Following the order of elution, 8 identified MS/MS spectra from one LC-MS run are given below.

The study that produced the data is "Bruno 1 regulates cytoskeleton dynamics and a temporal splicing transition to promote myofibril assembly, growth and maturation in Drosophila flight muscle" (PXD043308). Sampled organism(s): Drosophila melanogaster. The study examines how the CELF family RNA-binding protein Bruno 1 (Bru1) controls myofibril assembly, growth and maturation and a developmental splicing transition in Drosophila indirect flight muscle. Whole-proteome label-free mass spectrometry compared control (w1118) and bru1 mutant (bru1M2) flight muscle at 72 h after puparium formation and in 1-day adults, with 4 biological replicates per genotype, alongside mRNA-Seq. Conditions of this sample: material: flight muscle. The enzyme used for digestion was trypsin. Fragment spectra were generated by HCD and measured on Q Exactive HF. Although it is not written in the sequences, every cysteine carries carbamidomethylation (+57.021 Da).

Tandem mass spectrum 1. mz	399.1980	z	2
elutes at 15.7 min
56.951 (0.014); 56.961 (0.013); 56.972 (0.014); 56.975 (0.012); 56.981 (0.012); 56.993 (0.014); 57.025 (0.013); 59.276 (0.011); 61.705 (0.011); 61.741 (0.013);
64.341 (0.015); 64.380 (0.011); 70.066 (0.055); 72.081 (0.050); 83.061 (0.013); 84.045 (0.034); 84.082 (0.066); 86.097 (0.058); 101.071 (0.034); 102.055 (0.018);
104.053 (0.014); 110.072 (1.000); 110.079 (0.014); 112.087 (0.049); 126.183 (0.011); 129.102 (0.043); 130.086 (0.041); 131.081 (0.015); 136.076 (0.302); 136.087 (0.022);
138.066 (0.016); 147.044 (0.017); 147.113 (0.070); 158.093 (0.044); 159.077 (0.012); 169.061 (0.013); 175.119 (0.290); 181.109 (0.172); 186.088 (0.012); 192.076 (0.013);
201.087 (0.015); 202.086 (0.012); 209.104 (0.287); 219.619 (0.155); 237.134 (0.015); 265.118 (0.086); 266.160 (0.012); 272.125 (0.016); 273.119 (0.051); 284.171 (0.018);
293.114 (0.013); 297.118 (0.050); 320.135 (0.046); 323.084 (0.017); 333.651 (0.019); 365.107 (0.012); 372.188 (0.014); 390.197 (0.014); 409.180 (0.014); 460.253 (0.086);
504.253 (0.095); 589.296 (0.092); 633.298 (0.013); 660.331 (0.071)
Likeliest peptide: HAEAVDR
Estimated confidence: 0.99
Mods: none
Mass error: -1.7 ppm
Cleavages seen: 5 of 6
Order taken from the database: V5-D6
Identified fragments:
56.951 (0.014) = unknown; 56.961 (0.013) = unknown; 56.972 (0.014) = unknown; 56.975 (0.012) = unknown; 56.981 (0.012) = unknown; 56.993 (0.014) = unknown; 57.025 (0.013) = unknown; 59.276 (0.011) = unknown; 61.705 (0.011) = unknown; 61.741 (0.013) = unknown;
64.341 (0.015) = unknown; 64.380 (0.011) = unknown; 70.066 (0.055) = unknown; 72.081 (0.050) = imm. V; 83.061 (0.013) = unknown; 84.045 (0.034) = imm. E-H2O; 84.082 (0.066) = unknown; 86.097 (0.058) = unknown; 101.071 (0.034) = unknown; 102.055 (0.018) = imm. E;
104.053 (0.014) = unknown; 110.072 (1.000) = imm. H; 110.079 (0.014) = unknown; 112.087 (0.049) = imm. R-NH3; 126.183 (0.011) = unknown; 129.102 (0.043) = unknown; 130.086 (0.041) = unknown; 131.081 (0.015) = unknown; 136.076 (0.302) = unknown; 136.087 (0.022) = unknown;
138.066 (0.016) = unknown; 147.044 (0.017) = unknown; 147.113 (0.070) = unknown; 158.093 (0.044) = y1-NH3; 159.077 (0.012) = unknown; 169.061 (0.013) = unknown; 175.119 (0.290) = y1; 181.109 (0.172) = a2; 186.088 (0.012) = unknown; 192.076 (0.013) = unknown;
201.087 (0.015) = internal-AE; 202.086 (0.012) = unknown; 209.104 (0.287) = b2; 219.619 (0.155) = unknown; 237.134 (0.015) = unknown; 265.118 (0.086) = unknown; 266.160 (0.012) = unknown; 272.125 (0.016) = internal-AEA; 273.119 (0.051) = y2-NH3; 284.171 (0.018) = unknown;
293.114 (0.013) = unknown; 297.118 (0.050) = unknown; 320.135 (0.046) = b3-H2O; 323.084 (0.017) = unknown; 333.651 (0.019) = unknown; 365.107 (0.012) = unknown; 372.188 (0.014) = y3-NH3; 390.197 (0.014) = p-H2O^2; 409.180 (0.014) = b4; 460.253 (0.086) = y4;
504.253 (0.095) = unknown; 589.296 (0.092) = y5; 633.298 (0.013) = unknown; 660.331 (0.071) = y6

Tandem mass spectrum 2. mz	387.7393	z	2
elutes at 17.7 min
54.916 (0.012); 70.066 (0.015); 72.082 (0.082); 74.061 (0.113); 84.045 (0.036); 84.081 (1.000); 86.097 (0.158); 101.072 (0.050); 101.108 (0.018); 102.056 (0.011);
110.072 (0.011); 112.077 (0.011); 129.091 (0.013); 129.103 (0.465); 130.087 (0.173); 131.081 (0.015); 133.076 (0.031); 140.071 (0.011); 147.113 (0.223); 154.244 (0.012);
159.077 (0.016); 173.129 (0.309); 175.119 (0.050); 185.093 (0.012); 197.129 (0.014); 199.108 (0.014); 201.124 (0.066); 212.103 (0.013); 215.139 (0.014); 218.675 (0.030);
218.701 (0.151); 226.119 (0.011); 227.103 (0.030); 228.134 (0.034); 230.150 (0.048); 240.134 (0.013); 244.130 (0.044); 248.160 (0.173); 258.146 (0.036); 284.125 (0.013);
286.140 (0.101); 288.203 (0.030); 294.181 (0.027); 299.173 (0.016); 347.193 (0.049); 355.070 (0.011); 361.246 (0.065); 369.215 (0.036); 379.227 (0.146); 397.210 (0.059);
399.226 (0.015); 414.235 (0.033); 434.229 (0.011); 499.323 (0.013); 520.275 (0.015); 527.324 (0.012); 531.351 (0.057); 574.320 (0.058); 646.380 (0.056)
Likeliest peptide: KDGIITK
Estimated confidence: 0.99
Mods: none
Mass error: -0.8 ppm
Cleavages seen: 5 of 6
Order taken from the database: G3-I4
Identified fragments:
54.916 (0.012) = unknown; 70.066 (0.015) = unknown; 72.082 (0.082) = unknown; 74.061 (0.113) = imm. T; 84.045 (0.036) = unknown; 84.081 (1.000) = imm. K-NH3; 86.097 (0.158) = imm. L/I; 101.072 (0.050) = unknown; 101.108 (0.018) = a1; 102.056 (0.011) = unknown;
110.072 (0.011) = unknown; 112.077 (0.011) = unknown; 129.091 (0.013) = unknown; 129.103 (0.465) = y1-H2O; 130.087 (0.173) = y1-NH3; 131.081 (0.015) = unknown; 133.076 (0.031) = unknown; 140.071 (0.011) = unknown; 147.113 (0.223) = y1; 154.244 (0.012) = unknown;
159.077 (0.016) = unknown; 173.129 (0.309) = unknown; 175.119 (0.050) = unknown; 185.093 (0.012) = unknown; 197.129 (0.014) = unknown; 199.108 (0.014) = b4-NH3^2; 201.124 (0.066) = unknown; 212.103 (0.013) = unknown; 215.139 (0.014) = unknown; 218.675 (0.030) = unknown;
218.701 (0.151) = unknown; 226.119 (0.011) = b2-H2O; 227.103 (0.030) = b2-NH3; 228.134 (0.034) = unknown; 230.150 (0.048) = y2-H2O; 240.134 (0.013) = unknown; 244.130 (0.044) = b2; 248.160 (0.173) = y2; 258.146 (0.036) = unknown; 284.125 (0.013) = b3-NH3;
286.140 (0.101) = internal-DGI; 288.203 (0.030) = unknown; 294.181 (0.027) = unknown; 299.173 (0.016) = unknown; 347.193 (0.049) = unknown; 355.070 (0.011) = unknown; 361.246 (0.065) = y3; 369.215 (0.036) = unknown; 379.227 (0.146) = p-NH3^2; 397.210 (0.059) = b4-NH3;
399.226 (0.015) = internal-DGII; 414.235 (0.033) = b4; 434.229 (0.011) = unknown; 499.323 (0.013) = a5; 520.275 (0.015) = unknown; 527.324 (0.012) = b5; 531.351 (0.057) = y5; 574.320 (0.058) = unknown; 646.380 (0.056) = y6

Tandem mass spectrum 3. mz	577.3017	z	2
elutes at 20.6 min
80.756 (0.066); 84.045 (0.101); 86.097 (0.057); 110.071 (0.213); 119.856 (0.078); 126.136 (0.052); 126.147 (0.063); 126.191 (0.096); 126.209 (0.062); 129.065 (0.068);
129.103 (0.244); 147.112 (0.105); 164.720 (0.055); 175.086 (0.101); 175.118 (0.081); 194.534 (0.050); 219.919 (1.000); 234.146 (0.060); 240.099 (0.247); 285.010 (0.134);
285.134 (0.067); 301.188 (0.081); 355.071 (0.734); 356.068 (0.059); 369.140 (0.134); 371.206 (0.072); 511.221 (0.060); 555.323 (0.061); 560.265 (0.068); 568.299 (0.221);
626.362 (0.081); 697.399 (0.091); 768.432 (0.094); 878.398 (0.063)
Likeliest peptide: QQEAAAALHSK
Estimated confidence: 0.99
Mods: none
Mass error: +0.1 ppm
Cleavages seen: 7 of 10
Species: Drosophila melanogaster
Order taken from the database: Q1-E3, A7-L8
Identified fragments:
80.756 (0.066) = unknown; 84.045 (0.101) = imm. E-H2O; 86.097 (0.057) = imm. L/I; 110.071 (0.213) = imm. H; 119.856 (0.078) = unknown; 126.136 (0.052) = unknown; 126.147 (0.063) = unknown; 126.191 (0.096) = unknown; 126.209 (0.062) = unknown; 129.065 (0.068) = unknown;
129.103 (0.244) = y1-H2O; 147.112 (0.105) = y1; 164.720 (0.055) = unknown; 175.086 (0.101) = unknown; 175.118 (0.081) = unknown; 194.534 (0.050) = unknown; 219.919 (1.000) = unknown; 234.146 (0.060) = y2; 240.099 (0.247) = b2-NH3; 285.010 (0.134) = unknown;
285.134 (0.067) = unknown; 301.188 (0.081) = unknown; 355.071 (0.734) = unknown; 356.068 (0.059) = unknown; 369.140 (0.134) = b3-NH3; 371.206 (0.072) = y3; 511.221 (0.060) = b5-NH3; 555.323 (0.061) = y5; 560.265 (0.068) = unknown; 568.299 (0.221) = p-H2O^2;
626.362 (0.081) = y6; 697.399 (0.091) = y7; 768.432 (0.094) = y8; 878.398 (0.063) = unknown

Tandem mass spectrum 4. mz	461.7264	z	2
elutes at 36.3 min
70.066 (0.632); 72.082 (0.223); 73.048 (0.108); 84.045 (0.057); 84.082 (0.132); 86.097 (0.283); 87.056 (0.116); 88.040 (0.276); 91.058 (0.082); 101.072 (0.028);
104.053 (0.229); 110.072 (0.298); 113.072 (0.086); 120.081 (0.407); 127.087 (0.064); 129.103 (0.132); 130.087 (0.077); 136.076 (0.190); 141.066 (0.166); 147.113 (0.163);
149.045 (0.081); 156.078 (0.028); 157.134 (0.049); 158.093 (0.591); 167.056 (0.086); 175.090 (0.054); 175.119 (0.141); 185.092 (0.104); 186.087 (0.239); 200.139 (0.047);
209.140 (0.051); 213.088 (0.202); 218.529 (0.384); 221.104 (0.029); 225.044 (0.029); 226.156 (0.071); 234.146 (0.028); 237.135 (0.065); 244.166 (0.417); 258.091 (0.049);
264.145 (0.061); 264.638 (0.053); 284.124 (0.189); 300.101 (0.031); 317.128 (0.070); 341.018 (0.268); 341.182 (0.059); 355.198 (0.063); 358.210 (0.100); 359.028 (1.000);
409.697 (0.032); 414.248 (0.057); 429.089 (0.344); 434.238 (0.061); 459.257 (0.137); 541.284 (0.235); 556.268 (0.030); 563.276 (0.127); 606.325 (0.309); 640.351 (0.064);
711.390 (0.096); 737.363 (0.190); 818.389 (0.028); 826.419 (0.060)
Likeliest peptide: NAMFTNPK
Estimated confidence: 0.99
Mods: none
Mass error: +0.4 ppm
Cleavages seen: 6 of 7
Order taken from the database: N1-A2
Identified fragments:
70.066 (0.632) = imm. P; 72.082 (0.223) = unknown; 73.048 (0.108) = unknown; 84.045 (0.057) = unknown; 84.082 (0.132) = imm. K-NH3; 86.097 (0.283) = unknown; 87.056 (0.116) = a1; 88.040 (0.276) = unknown; 91.058 (0.082) = unknown; 101.072 (0.028) = unknown;
104.053 (0.229) = imm. M; 110.072 (0.298) = unknown; 113.072 (0.086) = unknown; 120.081 (0.407) = imm. F; 127.087 (0.064) = unknown; 129.103 (0.132) = y1-H2O; 130.087 (0.077) = y1-NH3; 136.076 (0.190) = unknown; 141.066 (0.166) = unknown; 147.113 (0.163) = y1;
149.045 (0.081) = unknown; 156.078 (0.028) = unknown; 157.134 (0.049) = unknown; 158.093 (0.591) = a2; 167.056 (0.086) = unknown; 175.090 (0.054) = unknown; 175.119 (0.141) = unknown; 185.092 (0.104) = unknown; 186.087 (0.239) = b2; 200.139 (0.047) = unknown;
209.140 (0.051) = unknown; 213.088 (0.202) = unknown; 218.529 (0.384) = unknown; 221.104 (0.029) = unknown; 225.044 (0.029) = unknown; 226.156 (0.071) = y2-H2O; 234.146 (0.028) = unknown; 237.135 (0.065) = unknown; 244.166 (0.417) = y2; 258.091 (0.049) = unknown;
264.145 (0.061) = unknown; 264.638 (0.053) = unknown; 284.124 (0.189) = unknown; 300.101 (0.031) = b3-NH3; 317.128 (0.070) = b3; 341.018 (0.268) = unknown; 341.182 (0.059) = y3-NH3; 355.198 (0.063) = unknown; 358.210 (0.100) = y3; 359.028 (1.000) = unknown;
409.697 (0.032) = unknown; 414.248 (0.057) = unknown; 429.089 (0.344) = unknown; 434.238 (0.061) = unknown; 459.257 (0.137) = y4; 541.284 (0.235) = unknown; 556.268 (0.030) = unknown; 563.276 (0.127) = unknown; 606.325 (0.309) = y5; 640.351 (0.064) = unknown;
711.390 (0.096) = unknown; 737.363 (0.190) = y6; 818.389 (0.028) = unknown; 826.419 (0.060) = unknown

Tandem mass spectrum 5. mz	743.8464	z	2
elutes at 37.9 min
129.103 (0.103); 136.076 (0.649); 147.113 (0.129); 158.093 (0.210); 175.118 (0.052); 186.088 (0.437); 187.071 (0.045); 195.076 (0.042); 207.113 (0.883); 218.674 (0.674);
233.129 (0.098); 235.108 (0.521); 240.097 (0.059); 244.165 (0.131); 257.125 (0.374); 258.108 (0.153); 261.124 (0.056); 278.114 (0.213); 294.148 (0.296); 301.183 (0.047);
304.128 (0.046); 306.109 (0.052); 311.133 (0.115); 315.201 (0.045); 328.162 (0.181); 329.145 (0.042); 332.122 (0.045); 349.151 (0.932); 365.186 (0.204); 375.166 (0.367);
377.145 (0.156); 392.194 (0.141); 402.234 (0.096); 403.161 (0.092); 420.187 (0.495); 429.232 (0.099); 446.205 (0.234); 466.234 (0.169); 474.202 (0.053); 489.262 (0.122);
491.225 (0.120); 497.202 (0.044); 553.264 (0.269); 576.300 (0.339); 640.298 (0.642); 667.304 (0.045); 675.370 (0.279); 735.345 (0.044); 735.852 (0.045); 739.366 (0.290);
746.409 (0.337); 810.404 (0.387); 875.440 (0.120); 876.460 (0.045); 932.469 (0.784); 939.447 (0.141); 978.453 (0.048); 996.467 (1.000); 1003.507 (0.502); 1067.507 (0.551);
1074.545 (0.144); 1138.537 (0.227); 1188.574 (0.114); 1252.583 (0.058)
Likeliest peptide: AYNAAGEAVSSTAM(ox)K
Estimated confidence: 0.99
Mods: oxidation on M14
Mass error: +0.9 ppm
Cleavages seen: 13 of 14
Species: Drosophila melanogaster
Order taken from the database: A1-Y2
Identified fragments:
129.103 (0.103) = y1-H2O; 136.076 (0.649) = imm. Y; 147.113 (0.129) = y1; 158.093 (0.210) = internal-NA-CO; 175.118 (0.052) = unknown; 186.088 (0.437) = internal-NA; 187.071 (0.045) = internal-GE; 195.076 (0.042) = unknown; 207.113 (0.883) = a2; 218.674 (0.674) = unknown;
233.129 (0.098) = unknown; 235.108 (0.521) = b2; 240.097 (0.059) = internal-AGE-H2O; 244.165 (0.131) = unknown; 257.125 (0.374) = internal-NAA; 258.108 (0.153) = internal-AGE; 261.124 (0.056) = unknown; 278.114 (0.213) = internal-YN; 294.148 (0.296) = y2; 301.183 (0.047) = unknown;
304.128 (0.046) = unknown; 306.109 (0.052) = unknown; 311.133 (0.115) = unknown; 315.201 (0.045) = unknown; 328.162 (0.181) = unknown; 329.145 (0.042) = internal-AAGE; 332.122 (0.045) = b3-NH3; 349.151 (0.932) = b3; 365.186 (0.204) = y3; 375.166 (0.367) = unknown;
377.145 (0.156) = unknown; 392.194 (0.141) = a4; 402.234 (0.096) = y4-CH4SO; 403.161 (0.092) = b4-NH3; 420.187 (0.495) = b4; 429.232 (0.099) = unknown; 446.205 (0.234) = unknown; 466.234 (0.169) = y4; 474.202 (0.053) = b5-NH3; 489.262 (0.122) = unknown;
491.225 (0.120) = b5; 497.202 (0.044) = unknown; 553.264 (0.269) = y5; 576.300 (0.339) = y6-CH4SO; 640.298 (0.642) = y6; 667.304 (0.045) = unknown; 675.370 (0.279) = y7-CH4SO; 735.345 (0.044) = unknown; 735.852 (0.045) = unknown; 739.366 (0.290) = y7;
746.409 (0.337) = y8-CH4SO; 810.404 (0.387) = y8; 875.440 (0.120) = unknown; 876.460 (0.045) = unknown; 932.469 (0.784) = y10-CH4SO; 939.447 (0.141) = y9; 978.453 (0.048) = y10-H2O; 996.467 (1.000) = y10; 1003.507 (0.502) = y11-CH4SO; 1067.507 (0.551) = y11;
1074.545 (0.144) = y12-CH4SO; 1138.537 (0.227) = y12; 1188.574 (0.114) = unknown; 1252.583 (0.058) = y13

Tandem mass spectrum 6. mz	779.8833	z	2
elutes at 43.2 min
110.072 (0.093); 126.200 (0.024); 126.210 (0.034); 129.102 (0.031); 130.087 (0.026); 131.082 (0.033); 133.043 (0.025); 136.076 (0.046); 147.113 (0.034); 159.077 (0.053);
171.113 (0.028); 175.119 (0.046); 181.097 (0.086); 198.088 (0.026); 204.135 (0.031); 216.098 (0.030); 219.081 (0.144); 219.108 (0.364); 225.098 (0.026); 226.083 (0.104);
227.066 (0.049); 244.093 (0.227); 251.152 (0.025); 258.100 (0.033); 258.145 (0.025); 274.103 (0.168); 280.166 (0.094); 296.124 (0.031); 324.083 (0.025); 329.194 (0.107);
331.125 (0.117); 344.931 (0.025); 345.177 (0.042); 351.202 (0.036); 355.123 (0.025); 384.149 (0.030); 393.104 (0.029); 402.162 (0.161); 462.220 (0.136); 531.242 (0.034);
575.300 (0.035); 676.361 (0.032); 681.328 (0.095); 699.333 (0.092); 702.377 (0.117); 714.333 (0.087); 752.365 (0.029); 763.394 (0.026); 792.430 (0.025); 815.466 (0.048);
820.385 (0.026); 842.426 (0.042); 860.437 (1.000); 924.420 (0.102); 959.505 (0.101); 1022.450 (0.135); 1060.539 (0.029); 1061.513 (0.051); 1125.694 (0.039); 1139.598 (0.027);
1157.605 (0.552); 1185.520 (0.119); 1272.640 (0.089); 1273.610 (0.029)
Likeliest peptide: ASQDPTVPSTIGEEK
Estimated confidence: 0.99
Mods: none
Mass error: -0.1 ppm
Cleavages seen: 11 of 14
Order taken from the database: A1-S2, G12-E14
Identified fragments:
110.072 (0.093) = unknown; 126.200 (0.024) = unknown; 126.210 (0.034) = unknown; 129.102 (0.031) = y1-H2O; 130.087 (0.026) = y1-NH3; 131.082 (0.033) = a2; 133.043 (0.025) = unknown; 136.076 (0.046) = unknown; 147.113 (0.034) = y1; 159.077 (0.053) = b2;
171.113 (0.028) = internal-IG; 175.119 (0.046) = unknown; 181.097 (0.086) = unknown; 198.088 (0.026) = internal-SQ-H2O; 204.135 (0.031) = unknown; 216.098 (0.030) = internal-SQ; 219.081 (0.144) = unknown; 219.108 (0.364) = unknown; 225.098 (0.026) = unknown; 226.083 (0.104) = unknown;
227.066 (0.049) = unknown; 244.093 (0.227) = internal-QD; 251.152 (0.025) = unknown; 258.100 (0.033) = unknown; 258.145 (0.025) = y2-H2O; 274.103 (0.168) = unknown; 280.166 (0.094) = unknown; 296.124 (0.031) = unknown; 324.083 (0.025) = unknown; 329.194 (0.107) = unknown;
331.125 (0.117) = internal-SQD; 344.931 (0.025) = unknown; 345.177 (0.042) = unknown; 351.202 (0.036) = unknown; 355.123 (0.025) = unknown; 384.149 (0.030) = b4-H2O; 393.104 (0.029) = unknown; 402.162 (0.161) = b4; 462.220 (0.136) = y4; 531.242 (0.034) = unknown;
575.300 (0.035) = y5; 676.361 (0.032) = y6; 681.328 (0.095) = b7-H2O; 699.333 (0.092) = b7; 702.377 (0.117) = unknown; 714.333 (0.087) = unknown; 752.365 (0.029) = unknown; 763.394 (0.026) = y7; 792.430 (0.025) = unknown; 815.466 (0.048) = unknown;
820.385 (0.026) = unknown; 842.426 (0.042) = y8-H2O; 860.437 (1.000) = y8; 924.420 (0.102) = unknown; 959.505 (0.101) = y9; 1022.450 (0.135) = unknown; 1060.539 (0.029) = y10; 1061.513 (0.051) = unknown; 1125.694 (0.039) = unknown; 1139.598 (0.027) = y11-H2O;
1157.605 (0.552) = y11; 1185.520 (0.119) = unknown; 1272.640 (0.089) = y12; 1273.610 (0.029) = unknown

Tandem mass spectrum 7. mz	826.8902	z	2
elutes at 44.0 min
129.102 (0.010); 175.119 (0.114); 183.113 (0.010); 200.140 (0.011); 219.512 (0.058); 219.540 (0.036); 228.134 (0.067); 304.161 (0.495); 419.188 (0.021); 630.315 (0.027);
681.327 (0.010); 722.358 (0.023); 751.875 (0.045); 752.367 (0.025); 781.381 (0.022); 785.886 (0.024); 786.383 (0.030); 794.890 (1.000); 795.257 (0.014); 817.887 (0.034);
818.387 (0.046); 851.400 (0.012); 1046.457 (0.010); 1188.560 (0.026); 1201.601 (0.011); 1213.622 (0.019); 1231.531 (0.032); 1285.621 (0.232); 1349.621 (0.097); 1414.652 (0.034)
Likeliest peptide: AGVLGQM(ox)EEFRDER
Estimated confidence: 0.90
Mods: oxidation on M7
Mass error: +2.1 ppm
Cleavages seen: 6 of 13
Order taken from the database: A1-V3, L4-E8, F10-R11
Identified fragments:
129.102 (0.010) = unknown; 175.119 (0.114) = y1; 183.113 (0.010) = unknown; 200.140 (0.011) = a3; 219.512 (0.058) = unknown; 219.540 (0.036) = unknown; 228.134 (0.067) = b3; 304.161 (0.495) = y2; 419.188 (0.021) = y3; 630.315 (0.027) = unknown;
681.327 (0.010) = unknown; 722.358 (0.023) = y5; 751.875 (0.045) = unknown; 752.367 (0.025) = unknown; 781.381 (0.022) = unknown; 785.886 (0.024) = unknown; 786.383 (0.030) = unknown; 794.890 (1.000) = p-CH4SO^2; 795.257 (0.014) = unknown; 817.887 (0.034) = p-H2O^2;
818.387 (0.046) = p-H2O^2 isotope; 851.400 (0.012) = y6; 1046.457 (0.010) = unknown; 1188.560 (0.026) = unknown; 1201.601 (0.011) = unknown; 1213.622 (0.019) = unknown; 1231.531 (0.032) = unknown; 1285.621 (0.232) = b12-CH4SO; 1349.621 (0.097) = b12; 1414.652 (0.034) = b13-CH4SO

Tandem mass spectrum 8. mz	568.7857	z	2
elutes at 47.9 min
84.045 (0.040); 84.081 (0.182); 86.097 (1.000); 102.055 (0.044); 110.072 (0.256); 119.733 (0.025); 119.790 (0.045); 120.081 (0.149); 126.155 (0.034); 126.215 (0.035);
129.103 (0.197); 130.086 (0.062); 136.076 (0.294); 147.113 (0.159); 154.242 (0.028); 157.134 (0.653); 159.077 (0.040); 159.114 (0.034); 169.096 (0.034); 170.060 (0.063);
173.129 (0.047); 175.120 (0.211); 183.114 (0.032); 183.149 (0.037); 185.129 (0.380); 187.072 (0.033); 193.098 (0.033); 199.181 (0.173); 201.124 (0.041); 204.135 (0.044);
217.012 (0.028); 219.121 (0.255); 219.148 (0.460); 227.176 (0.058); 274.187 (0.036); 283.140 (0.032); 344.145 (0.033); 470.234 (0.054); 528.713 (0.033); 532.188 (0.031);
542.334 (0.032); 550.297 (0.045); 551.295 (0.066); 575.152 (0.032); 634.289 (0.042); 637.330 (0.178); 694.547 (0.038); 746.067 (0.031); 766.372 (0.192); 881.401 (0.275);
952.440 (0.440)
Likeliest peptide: ALADESEFVR
Estimated confidence: 0.99
Mods: none
Mass error: +5.2 ppm
Cleavages seen: 7 of 9
Species: Drosophila melanogaster
Order taken from the database: A1-L2, E7-F8
Identified fragments:
84.045 (0.040) = imm. E-H2O; 84.081 (0.182) = unknown; 86.097 (1.000) = imm. L/I; 102.055 (0.044) = imm. E; 110.072 (0.256) = unknown; 119.733 (0.025) = unknown; 119.790 (0.045) = unknown; 120.081 (0.149) = imm. F; 126.155 (0.034) = unknown; 126.215 (0.035) = unknown;
129.103 (0.197) = unknown; 130.086 (0.062) = unknown; 136.076 (0.294) = unknown; 147.113 (0.159) = unknown; 154.242 (0.028) = unknown; 157.134 (0.653) = a2; 159.077 (0.040) = internal-AD-CO; 159.114 (0.034) = unknown; 169.096 (0.034) = unknown; 170.060 (0.063) = unknown;
173.129 (0.047) = unknown; 175.120 (0.211) = y1; 183.114 (0.032) = unknown; 183.149 (0.037) = unknown; 185.129 (0.380) = b2; 187.072 (0.033) = internal-AD; 193.098 (0.033) = unknown; 199.181 (0.173) = unknown; 201.124 (0.041) = unknown; 204.135 (0.044) = unknown;
217.012 (0.028) = unknown; 219.121 (0.255) = unknown; 219.148 (0.460) = unknown; 227.176 (0.058) = unknown; 274.187 (0.036) = y2; 283.140 (0.032) = unknown; 344.145 (0.033) = unknown; 470.234 (0.054) = unknown; 528.713 (0.033) = unknown; 532.188 (0.031) = unknown;
542.334 (0.032) = unknown; 550.297 (0.045) = y4; 551.295 (0.066) = unknown; 575.152 (0.032) = unknown; 634.289 (0.042) = unknown; 637.330 (0.178) = y5; 694.547 (0.038) = unknown; 746.067 (0.031) = unknown; 766.372 (0.192) = y6; 881.401 (0.275) = y7;
952.440 (0.440) = y8